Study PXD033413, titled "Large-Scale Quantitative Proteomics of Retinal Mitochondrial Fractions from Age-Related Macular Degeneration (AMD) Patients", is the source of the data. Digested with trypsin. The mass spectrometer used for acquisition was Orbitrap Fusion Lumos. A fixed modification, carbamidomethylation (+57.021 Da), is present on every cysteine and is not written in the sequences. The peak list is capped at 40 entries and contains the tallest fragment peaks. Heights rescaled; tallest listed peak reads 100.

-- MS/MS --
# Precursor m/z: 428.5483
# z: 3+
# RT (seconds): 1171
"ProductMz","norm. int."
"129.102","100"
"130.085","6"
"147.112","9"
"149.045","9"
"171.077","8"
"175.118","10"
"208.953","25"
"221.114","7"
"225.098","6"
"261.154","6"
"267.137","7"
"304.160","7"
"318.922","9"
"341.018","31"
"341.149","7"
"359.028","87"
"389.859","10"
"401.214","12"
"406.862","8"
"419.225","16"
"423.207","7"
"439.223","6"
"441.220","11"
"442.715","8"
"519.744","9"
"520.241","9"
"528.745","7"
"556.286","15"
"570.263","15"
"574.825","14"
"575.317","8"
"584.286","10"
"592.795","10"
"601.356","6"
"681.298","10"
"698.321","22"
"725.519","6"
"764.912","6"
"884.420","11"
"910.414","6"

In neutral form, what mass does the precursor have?
The m/z less the proton mass (1.00728), all multiplied by 3, is 1282.623 Da.

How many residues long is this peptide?
A total of 11 residues.

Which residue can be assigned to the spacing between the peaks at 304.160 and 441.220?
It works out to 137.060, which fits histidine (H) (residue mass 137.059).

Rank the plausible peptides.
KGDVSVQEHER (0.99)

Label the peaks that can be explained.
175.118	y1
304.160	y2
441.220	y3
221.114	y3^2+
570.263	y4
698.321	y5
884.420	y7
442.715	y7^2+
423.207	y3-H2O
681.298	y5-NH3
341.149	y5-NH3^2+

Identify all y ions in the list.
y1, y2, y3, y4, y5 and y7.

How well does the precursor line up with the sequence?
Calc. m/z 428.5495, error -2.7 ppm.